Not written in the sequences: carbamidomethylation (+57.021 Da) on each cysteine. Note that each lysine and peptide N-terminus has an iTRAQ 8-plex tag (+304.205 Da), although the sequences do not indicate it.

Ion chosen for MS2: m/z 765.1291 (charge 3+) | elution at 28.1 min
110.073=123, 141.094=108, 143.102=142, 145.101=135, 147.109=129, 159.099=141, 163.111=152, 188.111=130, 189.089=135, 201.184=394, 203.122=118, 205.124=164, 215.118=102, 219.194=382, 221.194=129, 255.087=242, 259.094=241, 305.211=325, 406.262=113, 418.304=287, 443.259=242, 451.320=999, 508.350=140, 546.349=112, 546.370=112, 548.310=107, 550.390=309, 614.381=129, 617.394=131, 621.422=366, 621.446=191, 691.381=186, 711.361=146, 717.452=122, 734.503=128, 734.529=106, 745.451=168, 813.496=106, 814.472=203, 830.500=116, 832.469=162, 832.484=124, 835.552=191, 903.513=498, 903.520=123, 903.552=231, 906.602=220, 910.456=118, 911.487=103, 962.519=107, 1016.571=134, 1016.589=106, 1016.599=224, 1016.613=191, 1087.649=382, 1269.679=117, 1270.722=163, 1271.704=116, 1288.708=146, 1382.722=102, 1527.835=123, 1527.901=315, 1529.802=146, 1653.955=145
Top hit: LQAQSALAGSGVATLAVK (confidence 0.99)
Theoretical neutral mass: 2292.3627 Da; Intensity explained: 40%; Bond coverage: 15 of 17; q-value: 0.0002; From protein: Mitochondrial carnitine/acylcarnitine carrier-like protein (Ahy_Scaffold1g107446, A0A444WVX3); Residues: 132-149
Labelled peaks:
m/z 305.21: cleaved tag
m/z 418.30: b1
m/z 451.32: y1
m/z 546.35: b2
m/z 550.39: y2
m/z 617.39: b3
m/z 621.42: y3
m/z 717.45: a4
m/z 734.50: y4
m/z 745.45: b4
m/z 814.47: b5-H2O
m/z 832.48: b5
m/z 835.55: y5
m/z 903.52: b6
m/z 906.60: y6
m/z 1016.60: b7
m/z 1087.65: b8
m/z 1270.72: b11-H2O
m/z 1271.70: b11-NH3
m/z 1288.71: b11

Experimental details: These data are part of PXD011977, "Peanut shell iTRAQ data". The sample originates from Arachis hypogaea. Sample details: run type: fraction series; material: shell; extract: high-pH reversed-phase peptide fraction; itraq channels: mixed treatment conditions. Digestion enzyme: trypsin. Source instrument: TripleTOF 5600.